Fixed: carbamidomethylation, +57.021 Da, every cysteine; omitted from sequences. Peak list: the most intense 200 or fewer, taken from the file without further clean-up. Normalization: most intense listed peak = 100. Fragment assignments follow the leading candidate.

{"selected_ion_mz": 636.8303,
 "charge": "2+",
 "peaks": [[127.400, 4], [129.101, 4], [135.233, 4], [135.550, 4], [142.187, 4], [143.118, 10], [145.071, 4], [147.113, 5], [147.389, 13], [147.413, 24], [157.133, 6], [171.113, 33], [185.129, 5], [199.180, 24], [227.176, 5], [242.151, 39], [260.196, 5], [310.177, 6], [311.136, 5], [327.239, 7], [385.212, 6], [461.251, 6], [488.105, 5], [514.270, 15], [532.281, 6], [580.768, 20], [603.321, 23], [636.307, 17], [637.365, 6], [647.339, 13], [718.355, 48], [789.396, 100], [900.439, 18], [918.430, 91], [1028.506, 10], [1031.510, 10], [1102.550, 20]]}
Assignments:
ion	m/z
y4	461.251
y5	532.281
y6	603.321
y7	718.355
y8	789.396
y9	918.430
y10	1031.510
y11	1102.550
b2	171.113
b3	242.151
y5-H2O	514.270
a2	143.118
int AL-CO	157.133
int AL	185.129
int AALE	385.212
First choice: VAALEADAAASQR
Match confidence: almost certain, 99%
Could also be: nothing close
PTMs: none | Molecular formula: C52H89N17O20 | Theoretical neutral mass: 1271.6470 Da | Mass error: -0.7 ppm | Backbone bonds with an ion: 8 of 12 | Source protein: Signal-induced proliferation-associated 1-like protein 2 isoform X2 (LOC113497215, A0A7E5VVT9) | Position in protein: 1624-1636 | Protein's organism: Trichoplusia ni | Stretches of unproven order: V1-A2, A10-R13

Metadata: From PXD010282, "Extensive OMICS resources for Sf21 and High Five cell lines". The study's record names Spodoptera frugiperda and Trichoplusia ni. Recorded for this sample: strain: High Five; material: cells; extract: tryptic peptides, high pH reversed-phase prefractionated; method: MaxQuant Andromeda peak list, HCD FTMS. Digestion was done with trypsin. The peak lists were processed by MaxQuant, which moves fragments of known charge to their 1+ m/z.